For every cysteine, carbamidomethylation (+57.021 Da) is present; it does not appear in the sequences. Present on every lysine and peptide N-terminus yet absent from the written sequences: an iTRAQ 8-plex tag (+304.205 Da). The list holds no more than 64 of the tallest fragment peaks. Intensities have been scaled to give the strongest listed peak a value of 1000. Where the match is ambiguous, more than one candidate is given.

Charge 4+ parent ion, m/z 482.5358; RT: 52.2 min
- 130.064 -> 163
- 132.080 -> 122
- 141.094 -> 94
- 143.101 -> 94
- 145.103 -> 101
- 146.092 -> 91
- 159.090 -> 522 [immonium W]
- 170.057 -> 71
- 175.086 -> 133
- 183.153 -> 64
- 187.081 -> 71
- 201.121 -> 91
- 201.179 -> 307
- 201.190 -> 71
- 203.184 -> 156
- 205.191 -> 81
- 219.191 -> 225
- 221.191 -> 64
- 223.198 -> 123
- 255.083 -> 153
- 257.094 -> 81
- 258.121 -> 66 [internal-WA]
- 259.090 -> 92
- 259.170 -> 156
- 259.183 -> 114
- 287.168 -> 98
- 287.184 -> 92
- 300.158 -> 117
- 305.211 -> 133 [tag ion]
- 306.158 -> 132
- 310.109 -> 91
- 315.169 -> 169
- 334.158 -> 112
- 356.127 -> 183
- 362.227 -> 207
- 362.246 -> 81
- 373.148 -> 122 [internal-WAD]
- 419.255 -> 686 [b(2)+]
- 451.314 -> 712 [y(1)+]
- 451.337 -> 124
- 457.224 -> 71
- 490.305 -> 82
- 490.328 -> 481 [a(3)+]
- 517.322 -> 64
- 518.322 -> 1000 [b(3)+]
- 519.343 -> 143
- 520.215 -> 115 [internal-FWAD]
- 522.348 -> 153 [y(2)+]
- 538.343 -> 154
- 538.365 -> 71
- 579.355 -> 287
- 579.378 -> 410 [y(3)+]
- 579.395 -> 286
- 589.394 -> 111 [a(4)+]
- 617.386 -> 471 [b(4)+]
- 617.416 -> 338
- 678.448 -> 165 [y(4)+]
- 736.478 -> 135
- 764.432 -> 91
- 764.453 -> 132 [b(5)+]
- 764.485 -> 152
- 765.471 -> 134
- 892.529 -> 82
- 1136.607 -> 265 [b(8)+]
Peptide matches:
1) GGVVFWADLVGAK [secure, 99%]
Precursor error: -2.5 ppm; Explained intensity: 47%; Backbone bonds with an ion: 9 of 12; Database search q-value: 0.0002; Order taken from the database: G1-G2, W6-D8

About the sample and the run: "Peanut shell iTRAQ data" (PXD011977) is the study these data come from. The origin of the sample is Arachis hypogaea. The sample: run type: fraction series; material: shell; extract: high-pH reversed-phase peptide fraction; itraq channels: mixed treatment conditions. The protease here was trypsin. Run on TripleTOF 5600.